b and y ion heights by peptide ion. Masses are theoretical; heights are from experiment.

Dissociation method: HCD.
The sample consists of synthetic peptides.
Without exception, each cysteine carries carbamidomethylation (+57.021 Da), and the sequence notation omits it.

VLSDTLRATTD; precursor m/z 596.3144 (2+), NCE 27
-----
• 134.045,2 (y1)
• 213.160,42 (b2)
• 235.092,12 (y2)
• 300.192,5 (b3)
• 336.140,1 (y3)
• 415.219,2 (b4)
• 479.272,2 (b9++)
• 490.238,1 (y9++)
• 516.266,2 (b5)
• 546.780,4 (y10++)
• 563.278,6 (y5)
• 676.362,6 (y6)
• 777.410,9 (y7)
• 785.452,3 (b7)
• 856.489,3 (b8)
• 892.437,11 (y8)
• 957.536,7 (b9)
• 979.469,100 (y9)
• 1092.553,8 (y10)
-----

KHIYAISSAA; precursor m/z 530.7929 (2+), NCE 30
-----
• 161.092,100 (y2)
• 248.124,23 (y3)
• 266.161,21 (b2)
• 307.176,3 (b5++)
• 335.156,22 (y4)
• 363.719,21 (b6++)
• 379.245,45 (b3)
• 407.235,18 (b7++)
• 448.240,8 (y5)
• 450.751,26 (b8++)
• 486.269,13 (b9++)
• 519.277,5 (y6)
• 542.309,18 (b4)
• 613.346,49 (b5)
• 726.430,74 (b6)
• 813.462,42 (b7)
• 900.494,49 (b8)
• 971.531,12 (b9)
-----

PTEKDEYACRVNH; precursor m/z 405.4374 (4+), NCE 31
-----
• 156.077,100 (y1)
• 199.108,20 (b2)
• 270.120,14 (y2)
• 286.140,17 (b5++)
• 328.150,8 (b3)
• 343.164,10 (y5++)
• 369.188,6 (y3)
• 378.682,41 (y6++)
• 431.200,19 (y10+++)
• 460.214,45 (y7++)
• 474.214,19 (y11+++)
• 488.558,7 (b12+++)
• 507.897,58 (y12+++)
• 524.735,20 (y8++)
• 571.272,5 (b5)
• 582.249,50 (y9++)
• 625.777,5 (b10++)
• 646.296,51 (y10++)
• 675.311,5 (b11++)
• 685.320,28 (y5)
• 710.817,6 (y11++)
• 756.357,26 (y6)
• 919.420,12 (y7)
• 1048.463,7 (y8)
-----

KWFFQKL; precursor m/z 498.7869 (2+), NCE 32
-----
• 132.102,36 (y1)
• 260.197,54 (y2)
• 268.166,100 (y4++)
• 315.182,20 (b2)
• 388.255,12 (y3)
• 462.250,22 (b3)
• 535.324,22 (y4)
• 609.318,20 (b4)
• 682.392,38 (y5)
• 737.377,16 (b5)
• 865.472,18 (b6)
• 868.472,24 (y6)
-----

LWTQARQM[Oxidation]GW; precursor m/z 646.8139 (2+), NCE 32
-----
• 205.097,25 (y1)
• 262.119,16 (y2)
• 300.171,46 (b2)
• 401.218,3 (b3)
• 497.232,5 (y8++)
• 537.213,3 (y4)
• 693.314,14 (y5)
• 756.415,7 (b6)
• 764.351,34 (y6)
• 884.474,5 (b7)
• 892.409,35 (y7)
• 993.457,100 (y8)
• 1031.509,5 (b8)
• 1088.531,7 (b9)
• 1179.536,8 (y9)
-----

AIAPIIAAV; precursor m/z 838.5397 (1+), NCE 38
-----
• 118.086,3 (y1)
• 185.128,91 (b2)
• 189.123,26 (y2)
• 256.166,78 (b3)
• 260.160,7 (y3)
• 353.218,100 (b4)
• 373.245,5 (y4)
• 466.302,87 (b5)
• 579.386,7 (b6)
• 583.381,3 (y6)
• 650.424,2 (b7)
-----